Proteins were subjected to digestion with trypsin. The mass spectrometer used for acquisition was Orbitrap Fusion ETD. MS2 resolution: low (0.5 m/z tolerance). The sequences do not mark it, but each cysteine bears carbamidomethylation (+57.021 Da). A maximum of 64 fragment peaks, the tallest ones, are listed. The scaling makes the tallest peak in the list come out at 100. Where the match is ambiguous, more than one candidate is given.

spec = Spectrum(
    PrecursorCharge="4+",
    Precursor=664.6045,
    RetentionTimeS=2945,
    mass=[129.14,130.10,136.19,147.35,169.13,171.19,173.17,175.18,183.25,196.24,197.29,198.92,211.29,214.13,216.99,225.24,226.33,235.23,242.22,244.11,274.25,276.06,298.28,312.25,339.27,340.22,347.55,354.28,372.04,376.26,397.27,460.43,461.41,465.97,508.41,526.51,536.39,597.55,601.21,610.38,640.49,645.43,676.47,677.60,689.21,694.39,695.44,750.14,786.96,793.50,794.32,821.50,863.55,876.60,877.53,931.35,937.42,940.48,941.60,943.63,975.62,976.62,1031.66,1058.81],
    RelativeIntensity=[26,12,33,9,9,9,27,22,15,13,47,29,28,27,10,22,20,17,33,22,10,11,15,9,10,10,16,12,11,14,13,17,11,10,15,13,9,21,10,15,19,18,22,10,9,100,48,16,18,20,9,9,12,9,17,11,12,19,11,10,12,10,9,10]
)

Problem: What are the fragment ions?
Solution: 136.19 (imm. Y), 175.18 (y1+), 214.13 (a2+), 242.22 (b2+), 274.25 (y2+), 397.27 (y6++), 460.43 (y3+), 610.38 (b6-H2O+), 694.39 (y5+), 695.44 (y5+ M+1), 786.96 (y12++), 793.50 (y6+), 794.32 (y6+ M+1), 940.48 (y7+), 941.60 (y7+ M+1)

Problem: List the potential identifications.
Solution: QLESLGLDKVYLQEVM[+15.9949]VPHWVR
Probability: 0.99

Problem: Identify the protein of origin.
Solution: Carboxypeptidase Q (NU08_3908, A0A444VUU4, Flavobacterium anhuiense), residues 71 to 92 (shared; other genes: 1).

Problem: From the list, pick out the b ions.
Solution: b2.

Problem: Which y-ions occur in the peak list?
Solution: y1, y2, y3, y5, y6, y7 and y12.

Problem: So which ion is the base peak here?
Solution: The annotation at m/z 694.39 is y5+, which stands for the last 5 residues (PHWVR), charge 1+.